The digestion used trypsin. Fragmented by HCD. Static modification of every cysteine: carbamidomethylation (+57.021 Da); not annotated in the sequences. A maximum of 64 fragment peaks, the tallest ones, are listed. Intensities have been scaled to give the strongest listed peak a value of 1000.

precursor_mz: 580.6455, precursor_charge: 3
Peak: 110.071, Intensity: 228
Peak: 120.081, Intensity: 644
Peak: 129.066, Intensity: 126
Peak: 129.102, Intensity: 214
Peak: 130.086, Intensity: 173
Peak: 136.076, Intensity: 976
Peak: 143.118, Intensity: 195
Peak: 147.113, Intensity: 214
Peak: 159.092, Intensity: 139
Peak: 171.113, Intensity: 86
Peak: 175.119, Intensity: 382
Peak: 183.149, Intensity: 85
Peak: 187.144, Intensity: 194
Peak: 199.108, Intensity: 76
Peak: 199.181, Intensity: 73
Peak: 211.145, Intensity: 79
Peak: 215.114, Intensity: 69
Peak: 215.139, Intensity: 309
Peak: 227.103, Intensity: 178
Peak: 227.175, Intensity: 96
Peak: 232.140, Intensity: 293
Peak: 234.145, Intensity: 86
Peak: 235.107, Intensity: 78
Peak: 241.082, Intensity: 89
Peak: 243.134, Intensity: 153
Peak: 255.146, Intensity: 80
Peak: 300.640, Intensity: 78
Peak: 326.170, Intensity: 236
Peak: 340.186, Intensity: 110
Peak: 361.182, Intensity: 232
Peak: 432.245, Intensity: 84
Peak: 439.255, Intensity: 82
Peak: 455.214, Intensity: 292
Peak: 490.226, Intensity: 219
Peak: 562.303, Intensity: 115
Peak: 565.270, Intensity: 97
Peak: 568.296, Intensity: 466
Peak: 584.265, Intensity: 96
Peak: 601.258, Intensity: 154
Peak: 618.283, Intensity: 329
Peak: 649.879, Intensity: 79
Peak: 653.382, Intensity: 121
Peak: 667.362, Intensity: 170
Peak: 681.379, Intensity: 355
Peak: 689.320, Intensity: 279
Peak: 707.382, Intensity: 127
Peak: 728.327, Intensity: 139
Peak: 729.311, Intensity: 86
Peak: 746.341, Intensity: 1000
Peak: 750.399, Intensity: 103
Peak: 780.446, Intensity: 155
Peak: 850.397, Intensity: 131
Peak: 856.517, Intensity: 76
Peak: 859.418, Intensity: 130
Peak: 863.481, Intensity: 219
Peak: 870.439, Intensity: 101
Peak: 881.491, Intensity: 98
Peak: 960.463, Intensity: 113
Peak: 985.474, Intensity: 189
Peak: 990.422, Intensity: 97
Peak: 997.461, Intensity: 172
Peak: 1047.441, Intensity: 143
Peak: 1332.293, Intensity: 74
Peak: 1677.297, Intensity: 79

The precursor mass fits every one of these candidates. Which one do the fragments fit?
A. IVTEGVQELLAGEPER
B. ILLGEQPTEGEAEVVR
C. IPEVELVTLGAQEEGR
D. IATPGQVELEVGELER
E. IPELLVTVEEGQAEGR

Which one? C, IPEVELVTLGAQEEGR.

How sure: firm
Fragment assignments: int GA (129.066), int LG-CO (143.118), int LG (171.113), y1 (175.119), a2 (183.149), int TL-CO (187.144), int PE-CO (199.108), b2 (211.145), y2-NH3 (215.114), int TL (215.139), int PE (227.103), y2 (232.140), int EL (243.134), y5-H2O++ (300.640), int PEV (326.170), b3 (340.186), y3 (361.182), b4 (439.255), int PEVE (455.214), y4 (490.226), b5 (568.296), y5-NH3 (601.258), y5 (618.283), a6 (653.382), int PEVELV (667.362), b6 (681.379), y6 (689.320), y7-H2O (728.327), y7-NH3 (729.311), y7 (746.341), b7 (780.446), y8 (859.418), b8-H2O (863.481), b8 (881.491), y9 (960.463)